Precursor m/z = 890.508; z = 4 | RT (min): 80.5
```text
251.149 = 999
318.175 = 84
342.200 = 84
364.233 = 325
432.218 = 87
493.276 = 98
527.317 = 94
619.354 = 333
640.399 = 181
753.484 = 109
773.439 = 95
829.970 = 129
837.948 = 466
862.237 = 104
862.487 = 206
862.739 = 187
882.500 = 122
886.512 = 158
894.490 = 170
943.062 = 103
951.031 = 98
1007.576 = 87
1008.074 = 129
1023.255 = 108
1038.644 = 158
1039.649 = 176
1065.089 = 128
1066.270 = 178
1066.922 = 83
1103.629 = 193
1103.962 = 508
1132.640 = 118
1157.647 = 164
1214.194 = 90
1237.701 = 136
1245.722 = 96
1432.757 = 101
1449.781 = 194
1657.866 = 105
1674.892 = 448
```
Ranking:
- LHLEGNKLQVLGKDLLLPQPDLRYLFLNGNK (confidence 0.90)
Molecular formula: C164H268N44O44
Share of listed intensity explained: 80%
Bonds covered: 15 of 30
Measured neutral mass: 3558.003 Da
Order taken from the database: G5-V10, G12-K13, P18-Q19, P20-D21, L22-L27, G29-K31
Ion assignments:
mz,ion
251.149,b2
318.175,y3
342.200,internal DLL
364.233,b3
432.218,y4
493.276,b4
619.354,y10^2
773.439,b14^2
837.948,y14^2
862.237,y30^4
862.487,y30^4 isotope
862.739,y30^4 2nd isotope
894.490,y15^2
943.062,b17^2
951.031,y16^2
1007.576,y17^2
1008.074,y17^2 isotope
1065.089,y18^2
1103.629,y29^3
1103.962,y29^3 isotope
1132.640,b10
1157.647,y20^2
1214.194,y21^2
1237.701,y10
1245.722,b11
1432.757,y12-NH3
1449.781,y12
1657.866,y14-NH3
1674.892,y14

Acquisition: The origin of the sample is Homo sapiens. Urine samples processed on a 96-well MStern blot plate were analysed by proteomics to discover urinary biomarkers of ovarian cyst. Sample conditions: material: urine; method: MStern blot, Q Exactive, 75 min gradient, DDA. Protease used: trypsin. The method of fragmentation was HCD.